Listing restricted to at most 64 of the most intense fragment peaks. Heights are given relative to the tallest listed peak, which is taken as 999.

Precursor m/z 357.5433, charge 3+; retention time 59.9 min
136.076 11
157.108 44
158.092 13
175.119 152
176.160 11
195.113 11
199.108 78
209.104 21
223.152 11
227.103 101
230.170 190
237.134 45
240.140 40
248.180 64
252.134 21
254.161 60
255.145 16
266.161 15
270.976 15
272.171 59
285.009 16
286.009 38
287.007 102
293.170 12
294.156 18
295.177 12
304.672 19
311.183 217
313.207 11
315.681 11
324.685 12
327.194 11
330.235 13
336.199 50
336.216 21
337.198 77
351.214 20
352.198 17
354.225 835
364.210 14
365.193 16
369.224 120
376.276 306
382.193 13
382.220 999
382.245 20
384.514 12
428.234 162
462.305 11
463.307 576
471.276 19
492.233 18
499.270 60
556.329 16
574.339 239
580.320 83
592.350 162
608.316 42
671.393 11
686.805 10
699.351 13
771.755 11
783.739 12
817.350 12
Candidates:
* RPGAPESK[+229.1629] (confident, 99%)
PTMs: a TMT 6/10/11-plex tag on K8
Calculated monoisotopic mass: 1069.6083 Da
Precursor error: -0.2 ppm
Share of listed intensity explained: 75%
Cleavages seen: 6 of 7
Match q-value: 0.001
Source protein: HLA class II histocompatibility antigen gamma chain (CD74, P04233)
Protein positions: 36-43
Protein's organism: Homo sapiens
Neutral mass: 1069.608 Da
Order not shown by the fragments: R1-P2
Peak annotations:
int PE-CO 199.108
y2-H2O^2 223.152
int PE 227.103
cleaved tag 230.170
b2-NH3 237.134
b5^2 240.140
b2 254.161
b3-H2O 293.170
b3-NH3 294.156
b3 311.183
y4-H2O^2 336.199
a4 354.225
b4-H2O 364.210
b4-NH3 365.193
y1 376.276
b4 382.220
y2 463.307
y3-H2O 574.339
a6 580.320
y3 592.350
b6 608.316
y4-H2O 671.393

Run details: Species of origin: Homo sapiens. The sample: material: lung tissue; clinical group: never-smoker lung adenocarcinoma without EGFR or ALK alteration; extract: tryptic peptides, high-pH reversed-phase fraction, global proteome; fraction: 11. Protease for the digest: trypsin. The instrument was Q Exactive, and the fragmentation method was HCD.